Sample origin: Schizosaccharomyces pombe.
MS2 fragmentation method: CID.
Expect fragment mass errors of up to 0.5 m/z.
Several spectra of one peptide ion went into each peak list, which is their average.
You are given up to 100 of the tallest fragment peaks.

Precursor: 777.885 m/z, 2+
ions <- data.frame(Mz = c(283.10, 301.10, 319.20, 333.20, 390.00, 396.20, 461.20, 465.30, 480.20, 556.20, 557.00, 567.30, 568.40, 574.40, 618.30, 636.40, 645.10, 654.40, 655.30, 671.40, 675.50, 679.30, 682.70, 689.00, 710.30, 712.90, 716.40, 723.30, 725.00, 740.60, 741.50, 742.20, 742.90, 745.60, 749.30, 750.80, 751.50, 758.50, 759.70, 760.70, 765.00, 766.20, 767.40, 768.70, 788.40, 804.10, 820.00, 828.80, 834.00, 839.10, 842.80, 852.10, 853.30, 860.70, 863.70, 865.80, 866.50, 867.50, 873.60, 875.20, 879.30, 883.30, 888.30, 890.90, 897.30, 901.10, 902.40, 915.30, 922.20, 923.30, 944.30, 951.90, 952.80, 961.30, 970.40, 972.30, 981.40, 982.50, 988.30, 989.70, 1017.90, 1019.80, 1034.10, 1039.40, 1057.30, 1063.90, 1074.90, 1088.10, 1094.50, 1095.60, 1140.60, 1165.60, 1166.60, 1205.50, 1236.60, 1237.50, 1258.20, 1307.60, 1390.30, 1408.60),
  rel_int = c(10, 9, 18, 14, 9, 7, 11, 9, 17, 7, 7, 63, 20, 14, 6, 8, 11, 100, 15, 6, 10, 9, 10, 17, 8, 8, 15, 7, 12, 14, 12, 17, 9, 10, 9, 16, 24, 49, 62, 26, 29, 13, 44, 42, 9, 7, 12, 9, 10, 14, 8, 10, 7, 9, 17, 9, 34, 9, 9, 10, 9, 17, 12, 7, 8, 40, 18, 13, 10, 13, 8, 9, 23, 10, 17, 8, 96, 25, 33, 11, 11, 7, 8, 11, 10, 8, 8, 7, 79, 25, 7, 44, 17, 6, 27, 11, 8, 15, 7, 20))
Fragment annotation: y2+ +WK 333.20; y3+ +F 480.20; y4+ +S 567.30; y6+ +LS 767.40; y7+ +V 866.50; y8+ +D 981.40; y9+ +L 1094.50; y10+ +A 1165.60; y11+ +A 1236.60; y12+ +A 1307.60; b3+ +C[Carbamidomethyl]SA 319.20; b4+ +A 390.00; b5+ +A 461.20; b8+ +LDV 788.40; b10+ +LS 988.30; b13+ +SFW 1408.60; y5-H2O+ 636.40; y6-H2O+ 749.30; b3-H2O+ 301.10; b6-H2O+ 556.20; b7-H2O+ 671.40; b9-H2O+ 883.30; b10-H2O+ 970.40; b12-NH3+ 1205.50; b6+ or y10-H2O++ 574.40; y5+ or y12++ 654.40; precursor-H2O++ 768.70; y4+ M+1 568.40; y7+ M+1 867.50; y8+ M+1 982.50; y9+ M+1 1095.60; y10+ M+1 1166.60; y11+ M+1 1237.50
Likeliest peptide: C[Carbamidomethyl]SAAALDVLSSFWK [high, 99%]
Modifications: carbamidomethylation on C1 | Formula: C70H107N17O21S | Share of listed intensity explained: 50% | Protein match: Importin subunit beta-2 (kap104, O14089) | Position in protein: 395-408 | Organism: Schizosaccharomyces pombe | Order not shown by the fragments: C1-S2, L9-S10